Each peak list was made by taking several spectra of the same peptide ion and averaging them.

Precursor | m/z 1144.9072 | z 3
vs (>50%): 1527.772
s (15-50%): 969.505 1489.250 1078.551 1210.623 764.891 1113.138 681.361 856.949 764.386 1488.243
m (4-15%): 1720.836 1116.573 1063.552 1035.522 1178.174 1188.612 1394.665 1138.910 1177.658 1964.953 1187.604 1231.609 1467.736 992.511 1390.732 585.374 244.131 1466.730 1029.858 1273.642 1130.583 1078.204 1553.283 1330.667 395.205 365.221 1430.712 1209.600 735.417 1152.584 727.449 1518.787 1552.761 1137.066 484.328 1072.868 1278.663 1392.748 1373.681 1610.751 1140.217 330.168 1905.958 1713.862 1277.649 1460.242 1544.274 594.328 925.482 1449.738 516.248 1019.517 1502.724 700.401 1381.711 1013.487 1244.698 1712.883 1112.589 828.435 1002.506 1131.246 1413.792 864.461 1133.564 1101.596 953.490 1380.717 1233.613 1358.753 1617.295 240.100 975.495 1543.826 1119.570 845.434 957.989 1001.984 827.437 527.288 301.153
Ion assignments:
y3 +YGR: 395.205
y6 +LQV: 735.417
y7 +E: 864.461
y8 +Q: 992.511
y9 +A: 1063.552
y10 +F: 1210.623
y11 +Y: 1373.681
y12 +G: 1430.712
y13 +P: 1527.772
y13(2+): 764.386
y14(2+) +K: 828.435
y15 +G: 1712.883
y15(2+): 856.949
y17(2+) +SD: 957.989
y19(2+) +LQ: 1078.551
y21(2+) +DF: 1209.600
y22(2+) +K: 1273.642
y24(2+) +TL: 1380.717
y27(2+) +GGT: 1488.243
y29(3+) +EQ: 1078.204
b3 +SIE: 330.168
b11: 1130.583
b12 +F: 1277.649
b13 +L: 1390.732
b14 +Q: 1518.787
b16 +SD: 1720.836
b18 +GK: 1905.958
b18(2+): 953.490
y8-NH3: 975.495
y18-NH3(2+): 1013.487
b11-H2O: 1112.589
precursor-H2O(3+): 1138.910
int(KD): 244.131
int(DGK): 301.153
y13(2+) M+1: 764.891
b12 M+1: 1278.663
y15 M+1: 1713.862
Likeliest peptide: SIEQGGTTLKDFLQSDGKPGYFAQELQVYGR
Match confidence: 99%
Calculated monoisotopic mass: 3431.6997 Da
Share of listed intensity explained: 49%
Cleavages seen: 21 of 30
Source protein: Formamidopyrimidine-DNA glycosylase (mutM, P05523)
Protein positions: 209-239

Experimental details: The sample was taken from Escherichia coli. Fragmentation type: HCD.